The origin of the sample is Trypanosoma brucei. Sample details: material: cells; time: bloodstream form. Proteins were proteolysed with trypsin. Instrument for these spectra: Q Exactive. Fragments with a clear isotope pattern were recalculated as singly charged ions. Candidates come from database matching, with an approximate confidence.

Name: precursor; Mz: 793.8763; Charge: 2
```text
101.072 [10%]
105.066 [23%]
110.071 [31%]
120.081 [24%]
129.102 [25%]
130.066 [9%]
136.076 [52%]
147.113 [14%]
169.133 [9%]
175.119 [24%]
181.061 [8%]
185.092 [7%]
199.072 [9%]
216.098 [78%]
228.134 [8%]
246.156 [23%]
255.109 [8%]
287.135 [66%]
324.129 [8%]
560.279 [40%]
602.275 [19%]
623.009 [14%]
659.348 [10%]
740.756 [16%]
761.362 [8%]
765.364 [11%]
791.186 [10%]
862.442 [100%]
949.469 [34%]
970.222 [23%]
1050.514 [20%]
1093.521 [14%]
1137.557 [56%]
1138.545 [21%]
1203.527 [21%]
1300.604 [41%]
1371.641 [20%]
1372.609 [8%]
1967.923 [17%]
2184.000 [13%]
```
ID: SQAYSTSPALEYGGR - 99%
Explained intensity: 59%; Backbone bonds with an ion: 7 of 14; Neutral mass: 1585.738 Da
Annotated peaks:
```text
101.072 [10%] "imm. Q"
105.066 [23%] "?"
110.071 [31%] "?"
120.081 [24%] "?"
129.102 [25%] "?"
130.066 [9%] "?"
136.076 [52%] "imm. Y"
147.113 [14%] "?"
169.133 [9%] "?"
175.119 [24%] "y1"
181.061 [8%] "?"
185.092 [7%] "internal SP"
199.072 [9%] "b2-NH3"
216.098 [78%] "b2"
228.134 [8%] "?"
246.156 [23%] "?"
255.109 [8%] "?"
287.135 [66%] "b3"
324.129 [8%] "?"
560.279 [40%] "y11-H2O++"
602.275 [19%] "?"
623.009 [14%] "?"
659.348 [10%] "?"
740.756 [16%] "?"
761.362 [8%] "?"
765.364 [11%] "?"
791.186 [10%] "?"
862.442 [100%] "y8"
949.469 [34%] "y9"
970.222 [23%] "?"
1050.514 [20%] "y10"
1093.521 [14%] "?"
1137.557 [56%] "y11"
1138.545 [21%] "?"
1203.527 [21%] "?"
1300.604 [41%] "y12"
1371.641 [20%] "y13"
1372.609 [8%] "?"
1967.923 [17%] "?"
2184.000 [13%] "?"
```